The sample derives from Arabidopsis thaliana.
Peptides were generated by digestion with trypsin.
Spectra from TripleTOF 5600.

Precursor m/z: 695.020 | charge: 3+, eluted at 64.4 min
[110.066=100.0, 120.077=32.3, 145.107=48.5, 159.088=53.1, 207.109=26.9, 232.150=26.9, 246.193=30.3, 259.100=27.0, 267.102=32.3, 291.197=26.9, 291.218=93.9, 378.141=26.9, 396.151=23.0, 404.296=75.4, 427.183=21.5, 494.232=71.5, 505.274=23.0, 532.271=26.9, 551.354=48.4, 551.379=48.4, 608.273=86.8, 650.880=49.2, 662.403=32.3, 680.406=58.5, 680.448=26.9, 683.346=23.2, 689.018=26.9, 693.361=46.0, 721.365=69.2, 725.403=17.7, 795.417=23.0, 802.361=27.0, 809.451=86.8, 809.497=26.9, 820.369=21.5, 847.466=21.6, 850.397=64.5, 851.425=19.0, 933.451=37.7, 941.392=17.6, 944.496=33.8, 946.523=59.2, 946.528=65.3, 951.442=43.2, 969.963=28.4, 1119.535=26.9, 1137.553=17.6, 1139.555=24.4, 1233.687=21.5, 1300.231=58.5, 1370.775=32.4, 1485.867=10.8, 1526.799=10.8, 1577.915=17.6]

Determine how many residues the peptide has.
The peptide has 14 residues.

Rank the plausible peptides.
{"[iTRAQ4plex]-SFDNLETWHEEFLK[iTRAQ4plex]": "99%"}

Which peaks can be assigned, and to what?
291.22 = y_1 | 608.27 = b_4 | 809.45 = y_5 | 404.30 = y_2 | 494.23 = b_3 | 721.37 = b_5 | 850.40 = b_6 | 946.52 = y_6 | 680.41 = y_4 | 145.11 = intact tag | 951.44 = b_7 | 933.45 = b_7-H2O | 662.40 = y_4-H2O | 378.14 = internal HEE-H2O | 689.02 = precursor-H2O 3+ | 1119.54 = b_8-H2O | 396.15 = internal HEE | 795.42 = y_11 2+ | 1137.55 = b_8

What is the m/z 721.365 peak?
The peak at m/z 721.365 is the ion b_5, which here means the first 5 residues (SFDNL), charge 1+.

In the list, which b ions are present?
b3, b4, b5, b6, b7 and b8.

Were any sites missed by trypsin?
No missed cleavages.

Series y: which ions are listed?
y1, y2, y4, y5, y6 and y11.